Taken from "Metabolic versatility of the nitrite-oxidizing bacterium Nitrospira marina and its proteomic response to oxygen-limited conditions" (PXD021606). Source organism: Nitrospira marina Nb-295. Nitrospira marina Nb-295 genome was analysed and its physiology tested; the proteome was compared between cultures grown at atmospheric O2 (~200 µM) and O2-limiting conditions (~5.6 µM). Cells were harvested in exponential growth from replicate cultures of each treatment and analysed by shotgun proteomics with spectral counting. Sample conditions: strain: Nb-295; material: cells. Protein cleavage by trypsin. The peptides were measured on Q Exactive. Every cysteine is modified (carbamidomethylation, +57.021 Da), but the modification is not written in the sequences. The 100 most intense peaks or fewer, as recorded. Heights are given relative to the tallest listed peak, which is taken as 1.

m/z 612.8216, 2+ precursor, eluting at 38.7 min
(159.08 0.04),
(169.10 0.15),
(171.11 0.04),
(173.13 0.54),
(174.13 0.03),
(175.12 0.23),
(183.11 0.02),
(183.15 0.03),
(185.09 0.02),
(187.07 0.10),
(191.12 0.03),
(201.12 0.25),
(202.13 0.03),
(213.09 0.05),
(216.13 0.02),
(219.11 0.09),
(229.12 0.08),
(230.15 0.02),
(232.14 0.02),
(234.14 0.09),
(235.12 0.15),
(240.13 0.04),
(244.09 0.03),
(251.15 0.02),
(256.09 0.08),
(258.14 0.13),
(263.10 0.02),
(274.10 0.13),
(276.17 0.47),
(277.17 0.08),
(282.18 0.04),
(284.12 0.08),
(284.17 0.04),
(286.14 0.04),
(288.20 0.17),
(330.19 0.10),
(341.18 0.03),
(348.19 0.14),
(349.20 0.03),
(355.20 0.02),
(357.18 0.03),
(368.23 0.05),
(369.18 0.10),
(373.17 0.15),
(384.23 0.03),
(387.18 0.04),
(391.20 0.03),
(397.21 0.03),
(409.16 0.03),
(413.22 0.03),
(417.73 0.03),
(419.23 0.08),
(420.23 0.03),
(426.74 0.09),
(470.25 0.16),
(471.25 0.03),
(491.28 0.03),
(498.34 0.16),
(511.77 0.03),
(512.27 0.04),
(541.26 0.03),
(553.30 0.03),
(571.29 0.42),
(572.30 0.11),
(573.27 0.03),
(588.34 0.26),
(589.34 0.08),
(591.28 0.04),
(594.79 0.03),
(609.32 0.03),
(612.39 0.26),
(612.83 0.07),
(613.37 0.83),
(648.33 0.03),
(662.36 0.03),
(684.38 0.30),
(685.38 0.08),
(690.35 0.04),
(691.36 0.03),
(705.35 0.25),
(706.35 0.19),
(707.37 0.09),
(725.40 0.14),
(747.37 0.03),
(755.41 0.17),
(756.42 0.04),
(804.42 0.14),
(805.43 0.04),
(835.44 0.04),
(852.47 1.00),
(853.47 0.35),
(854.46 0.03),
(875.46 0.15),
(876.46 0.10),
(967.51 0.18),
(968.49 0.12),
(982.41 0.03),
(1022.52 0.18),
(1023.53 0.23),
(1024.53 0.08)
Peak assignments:
y1+ 175.12
a3+ 230.15
b3-H2O+ 240.13
b3+ 258.14
PAL internal 282.18
DPA internal 284.12
GID internal 286.14
b4+ 373.17
IDPA internal 397.21
y3+ 413.22
y8-H2O++ 417.73
y8++ 426.74
y4+ 470.25
y4+ M+1 471.25
b6+ 541.26
y5+ 571.29
y5+ M+1 572.30
y6+ 684.38
y6+ M+1 685.38
y7+ 755.41
y7+ M+1 756.42
y8-NH3+ 835.44
y8+ 852.47
y8+ M+1 853.47
Plausible peptides: {"SGIDPALTGTHR": 0.99}
PTMs: none | Chemical formula: C51H85N17O18 | Calculated monoisotopic mass: 1223.6258 Da | Precursor error: +2.3 ppm | Intensity explained: 33% | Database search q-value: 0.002 | Termini: one end was not made by the enzyme | Order not shown by the fragments: S1-I3, T10-H11